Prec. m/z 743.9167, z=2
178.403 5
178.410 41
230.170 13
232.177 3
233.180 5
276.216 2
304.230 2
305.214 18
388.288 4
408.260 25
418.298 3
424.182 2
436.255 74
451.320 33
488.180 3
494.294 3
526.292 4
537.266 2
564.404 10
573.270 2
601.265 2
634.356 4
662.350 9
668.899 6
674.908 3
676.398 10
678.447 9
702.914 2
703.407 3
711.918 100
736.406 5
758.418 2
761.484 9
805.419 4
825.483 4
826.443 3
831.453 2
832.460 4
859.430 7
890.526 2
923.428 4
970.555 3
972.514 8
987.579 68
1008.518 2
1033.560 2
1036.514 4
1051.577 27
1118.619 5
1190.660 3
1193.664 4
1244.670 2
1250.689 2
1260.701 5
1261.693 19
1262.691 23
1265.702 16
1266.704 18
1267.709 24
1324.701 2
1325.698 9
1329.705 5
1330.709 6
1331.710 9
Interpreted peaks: 451.320 = y(1) +K[+304.2071], 564.404 = y(2) +I, 678.447 = y(3) +N, 825.483 = y(4) +M[+15.9949], 1051.577 = y(6) +PE, 526.292 = y(6)(2+), 436.255 = b(1) +[+304.2071]-M, 662.350 = b(3) +PE, 923.428 = b(5) +M[+15.9949]N, 1036.514 = b(6) +I, 761.484 = y(4)-CH4SO, 890.526 = y(5)-CH4SO, 987.579 = y(6)-CH4SO, 1033.560 = y(6)-H2O, 494.294 = y(6)-CH4SO(2+), 859.430 = b(5)-CH4SO, 972.514 = b(6)-CH4SO, 408.260 = a(1), 634.356 = a(3), 1008.518 = a(6), 711.918 = precursor-CH4SO(2+), 488.180 = int. PEM[+15.9949]N, 601.265 = int. PEM[+15.9949]NI, 305.214 = intact tag
Best match: [+304.2071]-MPEM[+15.9949]NIK[+304.2071] (0.99)
Elemental formula: C52[13C]14H113N11[15N]4O18S2
Mass error: +0.5 ppm
Intensity explained: 60%
Cleavages seen: 5 of 6
Species: Homo sapiens
Measured neutral mass: 1485.819 Da
Order taken from the database: P2-E3

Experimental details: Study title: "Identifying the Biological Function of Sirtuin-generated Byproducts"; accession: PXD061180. The analysed material came from Homo sapiens. HCT116 NP-40 lysates treated 30 min with 1 mM metabolite or water, heated 48-58 °C, soluble fraction pooled, SP3 trypsin/LysC digestion, TMTpro labelling, basic RP fractionation (12 fractions), nanoLC-MS/MS on Orbitrap Fusion Lumos, HCD MS2. Sample conditions: strain: HCT116; material: cell lysate; extract: soluble fraction after 48-58 °C heat gradient; multiplexed treatments: water control, O-acetyl-ADP-ribose, ADP-ribose, nicotinamide, NAD, AMP (1 mM each). The proteins were cleaved with trypsin. Acquired on Orbitrap Fusion Lumos with HCD.